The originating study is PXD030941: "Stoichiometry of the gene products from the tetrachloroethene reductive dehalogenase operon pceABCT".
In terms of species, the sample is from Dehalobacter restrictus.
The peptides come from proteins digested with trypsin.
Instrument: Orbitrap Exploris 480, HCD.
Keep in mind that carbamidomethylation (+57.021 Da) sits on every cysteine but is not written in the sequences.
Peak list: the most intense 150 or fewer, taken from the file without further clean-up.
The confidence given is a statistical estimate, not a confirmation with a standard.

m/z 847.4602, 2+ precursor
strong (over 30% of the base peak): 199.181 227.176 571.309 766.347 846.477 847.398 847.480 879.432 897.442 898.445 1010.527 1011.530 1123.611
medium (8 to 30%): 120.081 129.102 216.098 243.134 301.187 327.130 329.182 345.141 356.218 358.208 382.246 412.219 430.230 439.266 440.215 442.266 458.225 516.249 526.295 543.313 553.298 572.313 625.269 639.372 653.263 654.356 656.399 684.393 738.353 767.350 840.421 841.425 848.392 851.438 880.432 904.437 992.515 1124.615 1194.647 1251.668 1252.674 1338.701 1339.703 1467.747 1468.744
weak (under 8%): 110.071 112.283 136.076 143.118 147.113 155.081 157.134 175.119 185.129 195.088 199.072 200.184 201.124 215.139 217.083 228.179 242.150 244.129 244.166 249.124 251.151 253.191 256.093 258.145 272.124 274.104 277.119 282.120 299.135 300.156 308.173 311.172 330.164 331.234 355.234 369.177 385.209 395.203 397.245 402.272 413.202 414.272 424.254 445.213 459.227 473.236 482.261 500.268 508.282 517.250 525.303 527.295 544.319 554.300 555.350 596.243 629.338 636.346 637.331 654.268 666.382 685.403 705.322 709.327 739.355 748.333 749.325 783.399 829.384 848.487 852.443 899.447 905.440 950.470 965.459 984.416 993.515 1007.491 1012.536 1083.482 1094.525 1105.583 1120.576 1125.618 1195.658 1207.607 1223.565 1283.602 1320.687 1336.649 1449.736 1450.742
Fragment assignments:
382.246 → y3 +HLI
439.266 → y4 +G
526.295 → y5 +S
654.356 → y6 +Q
783.399 → y7 +E
840.421 → y8 +G
897.442 → y9 +G
1010.527 → y10 +L
1123.611 → y11 +I
1194.647 → y12 +A
1251.668 → y13 +G
1338.701 → y14 +S
1467.747 → y15 +E
227.176 → b2 +LL
356.218 → b3 +E
500.268 → b5 +SG
571.309 → b6 +A
684.393 → b7 +I
1449.736 → b15
636.346 → y6-H2O
637.331 → y6-NH3
879.432 → y9-H2O
440.215 → y9-H2O++
992.515 → y10-H2O
1320.687 → y14-H2O
482.261 → b5-H2O
553.298 → b6-H2O
666.382 → b7-H2O
199.181 → a2
543.313 → a6
656.399 → a7
157.134 → int. AI-CO
185.129 → int. AI
195.088 → int. GH
199.072 → int. ES-H2O
215.139 → int. LE-CO
216.098 → int. QS
217.083 → int. ES
242.150 → int. GAI
243.134 → int. LE
251.151 → int. HL
256.093 → int. ESG-H2O
274.104 → int. ESG
282.120 → int. SGH
308.173 → int. GHL
327.130 → int. EQS-H2O
329.182 → int. SGAI
330.164 → int. LES
345.141 → int. EQS
355.234 → int. GAIL
395.203 → int. SGHL
110.071 → imm. H
200.184 → a2 13C
228.179 → b2 13C
527.295 → y5 13C
544.319 → a6 13C
554.300 → b6-H2O 13C
572.313 → b6 13C
841.425 → y8 13C
880.432 → y9-H2O 13C
898.445 → y9 13C
899.447 → y9 13C2
993.515 → y10-H2O 13C
1011.530 → y10 13C
1012.536 → y10 13C2
1124.615 → y11 13C
1125.618 → y11 13C2
1195.658 → y12 13C
1252.674 → y13 13C
1339.703 → y14 13C
1450.742 → b15 13C
1468.744 → y15 13C
Top hit: LLESGAILGGEQSGHLI (confidence 99%)
Chemical formula: C74H124N20O25
Theoretical neutral mass: 1692.9046 Da
Precursor error: +0.7 ppm
Matched intensity: 62%
Bonds covered: 14 of 16
From protein: Phosphoglucosamine mutase (glmM, A0A857DJG1)
Termini: one end was not made by the enzyme